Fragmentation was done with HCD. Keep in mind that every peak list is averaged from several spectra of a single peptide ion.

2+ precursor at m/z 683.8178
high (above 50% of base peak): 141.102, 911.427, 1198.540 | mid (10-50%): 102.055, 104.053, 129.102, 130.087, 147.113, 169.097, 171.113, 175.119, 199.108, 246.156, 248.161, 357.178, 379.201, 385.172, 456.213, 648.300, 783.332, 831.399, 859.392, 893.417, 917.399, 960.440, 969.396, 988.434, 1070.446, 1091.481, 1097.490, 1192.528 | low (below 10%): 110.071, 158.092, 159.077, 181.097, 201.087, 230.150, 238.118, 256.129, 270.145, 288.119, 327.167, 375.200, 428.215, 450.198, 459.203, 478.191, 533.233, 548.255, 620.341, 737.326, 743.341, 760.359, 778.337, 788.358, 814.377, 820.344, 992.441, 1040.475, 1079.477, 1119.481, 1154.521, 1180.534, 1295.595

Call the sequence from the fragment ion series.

Charge 2+ and m/z 683.8178 put the neutral mass of the precursor at 1365.621 Da.

y-ion series, C-terminus onward, starting at 19.018 (water plus a proton):
y1 147.113: +128.095 = K
y2 248.161: +101.048 = T
y3 379.201: +131.040 = M
y 1040.475: +661.274 = an unread stretch
y 1097.490: +57.015 = G
y 1198.540: +101.050 = T
y 1295.595: +97.055 = P
From the last y ion up to MH+: 71.03 = A

Beginning at a proton (1.007), read the b ions from the N-terminus:
b2 169.097: +168.090 = a gap (could be A + P, in either order)
b3 270.145: +101.048 = T
b4 327.167: +57.022 = G
b5 478.191: +151.024 = E(+21.98)
b 788.358: +310.167 = an unread stretch
b 859.392: +71.034 = A
b 988.434: +129.042 = E
b 1119.481: +131.047 = M
From the last b ion up to MH+ less water: 229.14 = a gap (could be K + T, in either order)

Combined: APTGE[+21.9819]{310.167}AEMTK. These steps give only the mass of each gap.

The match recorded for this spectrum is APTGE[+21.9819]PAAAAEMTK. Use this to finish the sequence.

- PAAA: calculated 310.164, observed 310.167
The whole peptide comes to 1365.621 Da, against 1365.621 measured.

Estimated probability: 99%
Ions assigned: E immonium = 102.055, M immonium = 104.053, y1-H2O = 129.102, y1-NH3 = 130.087, a2 = 141.102, y1 = 147.113, int TG = 159.077, b2 = 169.097, int PT-CO = 171.113, int PT-H2O = 181.097, int PT = 199.108, int AE = 201.087, y2-H2O = 230.150, int PTG-H2O = 238.118, y2 = 248.161, int PTG = 256.129, b3 = 270.145, b4 = 327.167, y3 = 379.201, a5 = 450.198, b5 = 478.191, y13++ = 648.300, a9 = 760.359, b9 = 788.358, a10 = 831.399, b10 = 859.392, a11 = 960.440, b11 = 988.434, y10 = 1040.475, y11-H2O = 1079.477, a12 = 1091.481, y11 = 1097.490, b12 = 1119.481, y12-H2O = 1180.534, y12 = 1198.540, y13 = 1295.595